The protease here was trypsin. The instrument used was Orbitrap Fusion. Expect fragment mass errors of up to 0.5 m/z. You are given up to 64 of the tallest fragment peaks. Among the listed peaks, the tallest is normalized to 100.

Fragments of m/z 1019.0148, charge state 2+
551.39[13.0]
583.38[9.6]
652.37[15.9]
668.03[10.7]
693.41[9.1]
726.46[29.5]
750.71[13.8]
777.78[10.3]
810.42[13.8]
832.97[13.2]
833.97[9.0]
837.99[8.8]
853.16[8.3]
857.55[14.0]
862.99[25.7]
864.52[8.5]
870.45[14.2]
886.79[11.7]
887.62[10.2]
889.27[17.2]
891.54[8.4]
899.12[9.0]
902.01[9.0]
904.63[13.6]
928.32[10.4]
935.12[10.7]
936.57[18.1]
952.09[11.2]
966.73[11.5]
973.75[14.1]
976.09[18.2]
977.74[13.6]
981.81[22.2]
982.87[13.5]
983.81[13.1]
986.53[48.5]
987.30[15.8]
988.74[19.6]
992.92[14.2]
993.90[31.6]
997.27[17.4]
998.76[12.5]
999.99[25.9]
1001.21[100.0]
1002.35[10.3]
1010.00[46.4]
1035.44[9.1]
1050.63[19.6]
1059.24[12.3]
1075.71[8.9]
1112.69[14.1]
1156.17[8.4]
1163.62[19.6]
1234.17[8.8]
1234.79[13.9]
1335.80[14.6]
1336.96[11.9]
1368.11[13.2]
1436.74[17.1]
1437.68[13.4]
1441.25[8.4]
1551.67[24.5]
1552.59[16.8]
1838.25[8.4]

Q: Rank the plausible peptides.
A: {"ENNKDTTALNGNITFSVAK": "very strong, 99%"}

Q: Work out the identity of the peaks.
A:
m/z 551.39: y5
m/z 583.38: b5-H2O
m/z 652.37: y6
m/z 857.55: b8-NH3
m/z 936.57: y9
m/z 1010.00: precursor-H2O^2
m/z 1050.63: y10
m/z 1163.62: y11
m/z 1234.79: y12
m/z 1335.80: y13
m/z 1336.96: y13 isotope
m/z 1436.74: y14
m/z 1437.68: y14 isotope
m/z 1551.67: y15
m/z 1552.59: y15 isotope

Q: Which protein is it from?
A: 33 kDa subunit of oxygen evolving system of photosystem II (KP509_13G017600, A0A8T2TH01), residues 271 to 289.

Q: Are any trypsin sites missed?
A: 1 (after K4).

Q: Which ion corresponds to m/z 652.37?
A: m/z 652.37 = y6; the last 6 residues (TFSVAK), charge 1+.

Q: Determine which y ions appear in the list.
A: y5, y6, y9, y10, y11, y12, y13, y14 and y15.